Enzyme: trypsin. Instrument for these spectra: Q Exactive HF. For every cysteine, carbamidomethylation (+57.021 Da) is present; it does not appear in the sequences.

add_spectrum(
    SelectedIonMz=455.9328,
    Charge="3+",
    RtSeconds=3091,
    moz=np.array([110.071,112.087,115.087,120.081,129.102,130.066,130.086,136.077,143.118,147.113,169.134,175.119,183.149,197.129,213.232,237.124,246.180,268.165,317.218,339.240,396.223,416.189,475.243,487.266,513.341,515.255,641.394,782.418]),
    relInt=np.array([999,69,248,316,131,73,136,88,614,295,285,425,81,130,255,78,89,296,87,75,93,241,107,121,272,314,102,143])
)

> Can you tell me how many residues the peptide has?
Its length is 14 residues.

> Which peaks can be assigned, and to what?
{"147.113": "y1", "246.180": "y2", "317.218": "y3", "513.341": "y5", "641.394": "y7", "416.189": "b4", "515.255": "b5", "782.418": "b8", "129.102": "y1-H2O", "130.086": "y1-NH3", "268.165": "int PLG", "112.087": "Imm-R-NH3"}

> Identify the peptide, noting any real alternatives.
DGSRVPLGAPVAVK - 99%